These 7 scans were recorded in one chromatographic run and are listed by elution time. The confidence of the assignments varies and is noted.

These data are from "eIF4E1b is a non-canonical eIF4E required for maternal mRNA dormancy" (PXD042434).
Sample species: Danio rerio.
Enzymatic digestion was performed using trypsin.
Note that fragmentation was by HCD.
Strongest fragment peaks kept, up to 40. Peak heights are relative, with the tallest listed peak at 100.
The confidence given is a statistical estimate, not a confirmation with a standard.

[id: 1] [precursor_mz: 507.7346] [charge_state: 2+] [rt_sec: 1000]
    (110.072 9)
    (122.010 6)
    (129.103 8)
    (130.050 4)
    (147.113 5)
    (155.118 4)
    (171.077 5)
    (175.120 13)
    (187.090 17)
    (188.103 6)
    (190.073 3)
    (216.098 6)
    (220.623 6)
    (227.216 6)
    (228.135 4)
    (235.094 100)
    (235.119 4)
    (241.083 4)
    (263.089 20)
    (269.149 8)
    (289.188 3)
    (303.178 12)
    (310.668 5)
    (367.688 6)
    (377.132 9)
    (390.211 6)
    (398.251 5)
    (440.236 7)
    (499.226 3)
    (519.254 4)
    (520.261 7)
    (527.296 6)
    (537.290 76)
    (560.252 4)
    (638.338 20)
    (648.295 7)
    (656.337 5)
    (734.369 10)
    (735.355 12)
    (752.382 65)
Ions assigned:
  175.120 y1
  303.178 y3
  440.236 y4
  220.623 y4++
  537.290 y5
  269.149 y5++
  638.338 y6
  752.382 y7
  263.089 b2
  377.132 b3
  520.261 y5-NH3
  310.668 y6-H2O++
  734.369 y7-H2O
  735.355 y7-NH3
  367.688 y7-H2O++
  122.010 a1
  235.094 a2
  499.226 p-NH3++
  188.103 internal NT-CO
  216.098 internal NT
  228.135 internal IN
  235.119 internal PH
  110.072 H immonium
Proposed peptides:
1) C[+45.9877]INTPHGAR (90%)

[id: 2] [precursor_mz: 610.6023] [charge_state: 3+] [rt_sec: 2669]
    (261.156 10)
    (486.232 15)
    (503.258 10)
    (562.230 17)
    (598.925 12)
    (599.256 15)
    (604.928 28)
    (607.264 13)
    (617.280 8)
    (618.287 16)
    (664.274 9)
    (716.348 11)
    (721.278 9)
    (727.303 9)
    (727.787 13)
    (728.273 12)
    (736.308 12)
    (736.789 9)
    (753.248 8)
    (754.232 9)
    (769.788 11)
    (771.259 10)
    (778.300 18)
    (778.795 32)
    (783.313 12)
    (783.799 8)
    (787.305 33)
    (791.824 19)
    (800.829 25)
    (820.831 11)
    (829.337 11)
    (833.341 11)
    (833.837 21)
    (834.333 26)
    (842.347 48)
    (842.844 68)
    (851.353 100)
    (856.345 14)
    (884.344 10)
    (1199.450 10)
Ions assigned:
  261.156 y2
  503.258 y4
  618.287 y5
  771.259 y6
  884.344 y7
  607.264 y10++
  736.308 y12++
  800.829 y13++
  851.353 y14++
  617.280 b5
  716.348 b6
  664.274 b11++
  842.347 b14++
  486.232 y4-NH3
  753.248 y6-H2O
  754.232 y6-NH3
  727.303 y12-H2O++
  791.824 y13-H2O++
  842.844 y14-NH3++
  833.341 b14-H2O++
  833.837 b14-NH3++
  604.928 p-NH3+++
  834.333 b14-NH3++ 13C
Proposed peptides:
1) KTEEEVMVLDDQNNK + a calcium ion in place of two protons (+37.947 Da) (site open) (90%)

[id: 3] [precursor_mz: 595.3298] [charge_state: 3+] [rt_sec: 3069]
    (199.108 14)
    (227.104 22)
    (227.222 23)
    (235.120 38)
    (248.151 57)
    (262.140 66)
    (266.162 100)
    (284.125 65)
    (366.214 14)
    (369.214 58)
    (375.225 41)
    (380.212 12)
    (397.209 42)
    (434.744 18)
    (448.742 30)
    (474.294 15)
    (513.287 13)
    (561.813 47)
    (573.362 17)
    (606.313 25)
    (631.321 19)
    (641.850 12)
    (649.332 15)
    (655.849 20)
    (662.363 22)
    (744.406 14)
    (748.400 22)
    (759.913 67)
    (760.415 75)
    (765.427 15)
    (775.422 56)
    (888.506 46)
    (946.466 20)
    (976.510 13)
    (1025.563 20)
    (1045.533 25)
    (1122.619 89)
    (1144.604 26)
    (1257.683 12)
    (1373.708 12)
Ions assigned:
  262.140 y2
  375.225 y3
  474.294 y4
  573.362 y5
  775.422 y7
  888.506 y8
  1025.563 y9
  513.287 y9++
  1122.619 y10
  561.813 y10++
  759.913 y14++
  266.162 b2
  662.363 b6
  380.212 b7++
  448.742 b8++
  606.313 b11++
  655.849 b12++
  248.151 b2-H2O
  199.108 internal PE-CO
  227.104 internal PE
  235.120 internal PH
  284.125 internal PEG
  397.209 internal PEGL
  631.321 internal PEGLPH
  649.332 internal PHISDV
  760.415 y14++ 13C
Proposed peptides:
1) HKPEGLPHISDVVLDK (99%)
Matched intensity: 78%
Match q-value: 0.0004
Termini: one end was not made by the enzyme
Stretches of unproven order: H1-K2, P3-L6, S10-D11, D15-K16

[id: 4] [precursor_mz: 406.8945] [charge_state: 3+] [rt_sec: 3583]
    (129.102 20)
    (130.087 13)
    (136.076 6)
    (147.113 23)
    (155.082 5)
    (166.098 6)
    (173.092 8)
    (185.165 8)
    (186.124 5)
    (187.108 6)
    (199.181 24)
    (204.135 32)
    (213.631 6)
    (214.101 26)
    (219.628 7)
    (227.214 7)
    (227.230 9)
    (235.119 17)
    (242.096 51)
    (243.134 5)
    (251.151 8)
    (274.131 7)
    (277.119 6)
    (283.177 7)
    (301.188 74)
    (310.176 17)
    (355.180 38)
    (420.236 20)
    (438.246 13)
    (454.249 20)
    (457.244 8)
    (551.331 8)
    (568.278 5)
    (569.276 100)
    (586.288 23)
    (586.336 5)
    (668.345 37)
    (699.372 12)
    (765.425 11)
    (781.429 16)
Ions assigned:
  147.113 y1
  204.135 y2
  301.188 y3
  438.246 y4
  219.628 y4++
  551.331 y5
  569.276 b5
  668.345 b6
  781.429 b7
  129.102 y1-H2O
  130.087 y1-NH3
  186.124 y2-H2O
  187.108 y2-NH3
  283.177 y3-H2O
  420.236 y4-H2O
  242.096 b2-H2O
  355.180 b3-H2O
  454.249 b4-H2O
  155.082 internal PG
  235.119 internal HP
  251.151 internal LH
  310.176 internal IVD[Dehydrated]
Proposed peptides:
1) QMIVD[Dehydrated]VLHPGK (35%)
2) something else (65%)

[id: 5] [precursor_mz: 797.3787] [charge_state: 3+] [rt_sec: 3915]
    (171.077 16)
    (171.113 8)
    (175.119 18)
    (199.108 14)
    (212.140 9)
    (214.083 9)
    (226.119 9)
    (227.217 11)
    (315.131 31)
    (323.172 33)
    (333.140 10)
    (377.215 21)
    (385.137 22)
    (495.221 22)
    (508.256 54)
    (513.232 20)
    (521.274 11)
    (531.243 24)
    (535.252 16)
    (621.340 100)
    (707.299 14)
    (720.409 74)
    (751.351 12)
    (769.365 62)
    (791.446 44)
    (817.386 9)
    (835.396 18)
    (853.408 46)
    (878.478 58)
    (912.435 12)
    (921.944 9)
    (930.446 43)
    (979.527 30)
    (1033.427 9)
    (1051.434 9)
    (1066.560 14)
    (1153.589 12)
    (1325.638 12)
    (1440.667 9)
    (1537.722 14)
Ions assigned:
  175.119 y1
  377.215 y3
  508.256 y4
  621.340 y5
  720.409 y6
  791.446 y7
  878.478 y8
  979.527 y9
  1066.560 y10
  1153.589 y11
  1325.638 y13
  1440.667 y14
  1537.722 y15
  769.365 y15++
  930.446 y18++
  333.140 b4
  531.243 b6
  853.408 b9
  214.083 b3-H2O
  315.131 b4-H2O
  513.232 b6-H2O
  835.396 b9-H2O
  171.113 internal AV
  199.108 internal TP
  226.119 internal PQ
  323.172 internal PPQ
  385.137 internal PN[Deamidated]GD
  495.221 internal PQPN[Deamidated]G
  521.274 internal PTPPQ
  535.252 internal PPQPN[Deamidated]
Proposed peptides:
1) SGSTPTPPQPN[Deamidated]GDSSTSAVIMTTR (98%)
Matched intensity: 89%
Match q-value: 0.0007
Stretches of unproven order: S1-T4, P5-T6, P7-Q9, G12-D13

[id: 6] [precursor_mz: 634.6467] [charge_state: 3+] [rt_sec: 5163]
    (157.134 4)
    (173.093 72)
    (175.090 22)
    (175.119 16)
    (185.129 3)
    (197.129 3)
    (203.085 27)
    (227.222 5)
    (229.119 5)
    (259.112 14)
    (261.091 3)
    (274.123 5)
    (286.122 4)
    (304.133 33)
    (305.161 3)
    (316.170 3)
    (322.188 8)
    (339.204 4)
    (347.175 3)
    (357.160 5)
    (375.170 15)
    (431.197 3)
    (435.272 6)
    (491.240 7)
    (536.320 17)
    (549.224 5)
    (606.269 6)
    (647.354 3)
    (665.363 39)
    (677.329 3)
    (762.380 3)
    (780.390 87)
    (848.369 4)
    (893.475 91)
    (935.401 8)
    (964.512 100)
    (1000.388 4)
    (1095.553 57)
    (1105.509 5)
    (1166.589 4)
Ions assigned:
  175.119 y1
  491.240 y4
  606.269 y5
  848.369 y7
  935.401 y8
  1105.509 y10
  261.091 b2
  780.390 b7-NH3
Proposed peptides:
1) MENPVILGLSNQN[Deamidated]GQMR (90%)
Matched intensity: 19%
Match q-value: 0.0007
Stretches of unproven order: M1-E2, N3-L7, G8-L9, N11-Q12, G14-M16

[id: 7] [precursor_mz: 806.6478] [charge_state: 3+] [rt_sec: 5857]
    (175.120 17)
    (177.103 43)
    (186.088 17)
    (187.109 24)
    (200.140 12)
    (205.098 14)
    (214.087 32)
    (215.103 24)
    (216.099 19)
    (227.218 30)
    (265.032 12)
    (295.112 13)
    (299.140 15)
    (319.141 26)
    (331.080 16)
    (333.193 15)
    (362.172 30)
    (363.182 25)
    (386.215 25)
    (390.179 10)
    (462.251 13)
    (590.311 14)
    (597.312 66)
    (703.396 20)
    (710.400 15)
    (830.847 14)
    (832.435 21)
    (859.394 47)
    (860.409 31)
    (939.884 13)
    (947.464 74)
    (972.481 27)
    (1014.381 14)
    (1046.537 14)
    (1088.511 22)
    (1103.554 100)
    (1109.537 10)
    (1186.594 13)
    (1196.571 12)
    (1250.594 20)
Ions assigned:
  175.120 y1
  386.215 y4
  597.312 y6
  710.400 y7
  859.394 y8
  972.481 y9
  1109.537 y10
  1196.571 y11
  830.847 y16++
  939.884 y18++
  1014.381 y19++
  205.098 b2
  319.141 b3
  390.179 b4
  177.103 a2
Proposed peptides:
1) GFNAC[+45.9877]SMSNGGC[+45.9877]SHLC[+45.9877]LPNPGGR selected as M+1 (90%)